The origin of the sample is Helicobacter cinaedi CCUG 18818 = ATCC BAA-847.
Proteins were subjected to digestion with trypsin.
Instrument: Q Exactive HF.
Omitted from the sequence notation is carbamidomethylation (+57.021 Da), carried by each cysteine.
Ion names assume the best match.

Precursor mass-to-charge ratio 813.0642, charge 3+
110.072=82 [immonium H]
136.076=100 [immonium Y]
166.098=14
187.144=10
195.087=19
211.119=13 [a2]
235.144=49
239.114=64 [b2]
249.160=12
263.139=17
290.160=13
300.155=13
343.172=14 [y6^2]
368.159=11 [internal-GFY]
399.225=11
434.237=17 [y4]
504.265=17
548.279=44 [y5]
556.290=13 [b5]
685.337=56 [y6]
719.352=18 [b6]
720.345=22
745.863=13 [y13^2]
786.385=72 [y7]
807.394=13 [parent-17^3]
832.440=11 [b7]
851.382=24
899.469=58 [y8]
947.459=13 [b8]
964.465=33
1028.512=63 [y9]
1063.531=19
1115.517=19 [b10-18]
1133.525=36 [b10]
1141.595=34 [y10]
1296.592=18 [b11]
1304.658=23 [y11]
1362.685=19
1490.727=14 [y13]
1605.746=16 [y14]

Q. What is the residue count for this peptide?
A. Its length is 21 residues.

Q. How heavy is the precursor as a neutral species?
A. The expression (m/z − 1.00728) × 3 evaluates to 2436.171 Da.

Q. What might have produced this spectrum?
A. {"HTIGFYLDGEYLELTHNATSR": "almost certain, 99%"}